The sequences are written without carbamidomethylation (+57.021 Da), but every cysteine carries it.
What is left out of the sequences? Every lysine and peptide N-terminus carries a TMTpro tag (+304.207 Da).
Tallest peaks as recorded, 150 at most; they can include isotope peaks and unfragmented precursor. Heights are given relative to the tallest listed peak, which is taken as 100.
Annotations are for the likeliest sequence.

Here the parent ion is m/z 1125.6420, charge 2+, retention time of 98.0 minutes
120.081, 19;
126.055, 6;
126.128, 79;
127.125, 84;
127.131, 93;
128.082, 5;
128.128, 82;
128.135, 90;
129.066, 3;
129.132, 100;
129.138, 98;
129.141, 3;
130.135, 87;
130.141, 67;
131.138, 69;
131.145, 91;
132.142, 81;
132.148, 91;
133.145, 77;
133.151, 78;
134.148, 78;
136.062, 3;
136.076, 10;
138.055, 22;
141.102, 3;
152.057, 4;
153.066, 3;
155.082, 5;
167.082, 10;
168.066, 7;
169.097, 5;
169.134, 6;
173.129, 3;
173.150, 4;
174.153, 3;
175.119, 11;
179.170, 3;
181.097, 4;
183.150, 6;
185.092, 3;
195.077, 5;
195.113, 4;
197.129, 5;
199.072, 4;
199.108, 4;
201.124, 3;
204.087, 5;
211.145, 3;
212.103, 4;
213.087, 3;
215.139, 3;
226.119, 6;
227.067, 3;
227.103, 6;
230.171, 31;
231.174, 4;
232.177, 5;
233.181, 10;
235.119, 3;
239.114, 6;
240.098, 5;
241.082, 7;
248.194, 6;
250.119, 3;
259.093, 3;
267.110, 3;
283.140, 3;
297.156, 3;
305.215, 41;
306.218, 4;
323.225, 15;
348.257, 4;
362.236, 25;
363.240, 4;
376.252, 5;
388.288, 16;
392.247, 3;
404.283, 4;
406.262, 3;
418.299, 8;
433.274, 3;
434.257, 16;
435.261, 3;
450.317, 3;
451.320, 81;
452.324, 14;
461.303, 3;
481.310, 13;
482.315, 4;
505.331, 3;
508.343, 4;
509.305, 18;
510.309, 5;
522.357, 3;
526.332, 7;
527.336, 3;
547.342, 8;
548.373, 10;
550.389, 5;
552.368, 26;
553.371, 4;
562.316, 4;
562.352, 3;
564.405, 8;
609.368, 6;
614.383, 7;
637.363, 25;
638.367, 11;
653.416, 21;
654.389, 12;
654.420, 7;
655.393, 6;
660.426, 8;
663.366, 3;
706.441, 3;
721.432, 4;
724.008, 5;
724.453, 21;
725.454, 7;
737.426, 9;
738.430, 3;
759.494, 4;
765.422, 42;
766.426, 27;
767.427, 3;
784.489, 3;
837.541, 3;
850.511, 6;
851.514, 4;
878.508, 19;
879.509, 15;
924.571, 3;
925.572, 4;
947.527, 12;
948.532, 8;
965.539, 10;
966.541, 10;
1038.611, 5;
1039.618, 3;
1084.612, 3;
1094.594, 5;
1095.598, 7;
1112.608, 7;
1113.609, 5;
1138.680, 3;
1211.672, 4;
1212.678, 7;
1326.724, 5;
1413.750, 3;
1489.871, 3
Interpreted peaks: 120.081 -> F immonium; 126.128 -> reporter; 127.125 -> reporter; 127.131 -> reporter; 128.128 -> reporter; 128.135 -> reporter; 129.132 -> reporter; 129.138 -> reporter; 129.141 -> reporter; 130.135 -> reporter; 130.141 -> reporter; 131.138 -> reporter; 131.145 -> reporter; 132.142 -> reporter; 132.148 -> reporter; 133.145 -> reporter; 133.151 -> reporter; 134.148 -> reporter; 173.129 -> IS-CO internal; 201.124 -> IS internal; 305.215 -> cleaved tag; 306.218 -> cleaved tag 13C; 362.236 -> b1; 363.240 -> b1 13C; 451.320 -> y1; 452.324 -> y1 13C; 481.310 -> a2; 482.315 -> a2 13C; 509.305 -> b2; 510.309 -> b2 13C; 552.368 -> y2; 553.371 -> y2 13C; 609.368 -> a3; 637.363 -> b3; 638.367 -> b3 13C; 653.416 -> y3; 654.420 -> y3 13C; 706.441 -> y4-H2O; 724.453 -> y4; 725.454 -> y4 13C; 737.426 -> a4; 738.430 -> a4 13C; 765.422 -> b4; 766.426 -> b4 13C; 767.427 -> b4 13C2; 837.541 -> y5; 850.511 -> a5; 851.514 -> a5 13C; 878.508 -> b5; 879.509 -> b5 13C; 924.571 -> y6; 925.572 -> y6 13C; 947.527 -> b6-H2O; 948.532 -> b6-H2O 13C; 965.539 -> b6; 966.541 -> b6 13C; 1038.611 -> y7; 1039.618 -> y7 13C; 1084.612 -> a7; 1094.594 -> b7-H2O; 1095.598 -> b7-H2O 13C; 1112.608 -> b7; 1113.609 -> b7 13C; 1211.672 -> b8; 1212.678 -> b8 13C
Candidate: GFQQISFVNSIATTK via the M+1 peak, 85%
Modified residues: only the fixed ones | Chemical formula: C90[13C]14H167N21[15N]4O29 | Bond coverage: 14 of 14 | Organism: Mus musculus | Precursor neutral mass: 2249.269 Da (M+1 peak) | Order not fixed by the main ion series: none

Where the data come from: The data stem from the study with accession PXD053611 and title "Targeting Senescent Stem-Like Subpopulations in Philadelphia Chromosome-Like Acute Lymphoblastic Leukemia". The sample material stems from Mus musculus. Proteolysis was carried out with trypsin. Acquisition: HCD on Q Exactive HF.